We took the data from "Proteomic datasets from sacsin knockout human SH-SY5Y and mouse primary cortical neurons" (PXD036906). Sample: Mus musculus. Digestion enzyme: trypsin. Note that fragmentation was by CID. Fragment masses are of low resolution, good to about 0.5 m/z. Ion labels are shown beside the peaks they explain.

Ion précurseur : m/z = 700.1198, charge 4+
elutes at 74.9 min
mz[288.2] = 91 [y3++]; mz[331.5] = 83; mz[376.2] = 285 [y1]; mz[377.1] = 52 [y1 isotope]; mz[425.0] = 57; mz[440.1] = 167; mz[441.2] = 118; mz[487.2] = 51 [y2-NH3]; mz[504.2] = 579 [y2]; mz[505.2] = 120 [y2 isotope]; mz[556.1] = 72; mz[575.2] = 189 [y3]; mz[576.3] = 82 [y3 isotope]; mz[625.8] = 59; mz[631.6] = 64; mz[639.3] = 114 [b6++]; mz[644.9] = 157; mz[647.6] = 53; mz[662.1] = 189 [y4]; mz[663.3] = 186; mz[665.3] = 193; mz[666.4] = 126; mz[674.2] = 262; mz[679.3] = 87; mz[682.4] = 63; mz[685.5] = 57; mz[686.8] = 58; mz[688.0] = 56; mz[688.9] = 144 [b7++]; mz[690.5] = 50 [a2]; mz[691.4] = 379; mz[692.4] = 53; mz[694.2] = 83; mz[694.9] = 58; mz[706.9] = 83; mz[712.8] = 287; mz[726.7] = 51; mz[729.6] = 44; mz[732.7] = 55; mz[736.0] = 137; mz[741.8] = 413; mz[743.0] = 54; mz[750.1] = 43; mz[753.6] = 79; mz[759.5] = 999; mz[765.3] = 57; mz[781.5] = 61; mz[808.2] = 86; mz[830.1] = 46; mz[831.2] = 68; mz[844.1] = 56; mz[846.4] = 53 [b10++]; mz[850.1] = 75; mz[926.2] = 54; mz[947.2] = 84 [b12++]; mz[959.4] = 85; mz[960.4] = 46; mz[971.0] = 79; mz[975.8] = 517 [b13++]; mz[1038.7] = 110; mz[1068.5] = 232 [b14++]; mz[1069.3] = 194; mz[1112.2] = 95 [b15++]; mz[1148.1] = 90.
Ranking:
#1 [TMT6plex]-MK[TMT6plex]PWFEVGEENSGWSAQK[TMT6plex] (almost certain)
Mods: a TMT 6/10/11-plex tag on the N-terminus, a TMT 6/10/11-plex tag on K2 and a TMT 6/10/11-plex tag on K18 | Elemental formula: C119[13C]12H196N27[15N]3O35S | Calculated monoisotopic mass: 2796.4514 Da | Precursor error: -0.5 ppm | Explained intensity: 33% | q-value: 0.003 | Protein match: General vesicular transport factor p115 (Uso1, Q9Z1Z0) | Taxon: Mus musculus | Measured neutral mass: 2796.450 Da